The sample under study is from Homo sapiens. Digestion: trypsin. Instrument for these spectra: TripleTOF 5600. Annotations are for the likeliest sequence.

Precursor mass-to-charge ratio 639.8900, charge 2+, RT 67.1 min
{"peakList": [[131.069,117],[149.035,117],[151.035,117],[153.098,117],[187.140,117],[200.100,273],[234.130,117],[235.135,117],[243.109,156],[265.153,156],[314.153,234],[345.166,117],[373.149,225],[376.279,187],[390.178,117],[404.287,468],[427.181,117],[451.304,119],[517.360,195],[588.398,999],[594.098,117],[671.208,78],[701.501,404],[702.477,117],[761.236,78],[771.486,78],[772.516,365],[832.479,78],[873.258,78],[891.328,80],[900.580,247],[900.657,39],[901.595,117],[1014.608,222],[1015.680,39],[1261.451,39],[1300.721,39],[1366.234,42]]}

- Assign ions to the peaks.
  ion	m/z
y2 +FV	265.153
b2 +[+304.2054]-VL	517.360
b3 +A	588.398
b5 +IA	772.516
b6 +Q	900.580
b7 +N	1014.608
a1	376.279
internal AQ	200.100

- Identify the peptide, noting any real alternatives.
  [+304.2054]-VLAIAQNFV
Assignment confidence: 0.99

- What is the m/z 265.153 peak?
  mz=265.153; ion=y2; description=the last 2 residues (FV), charge 1+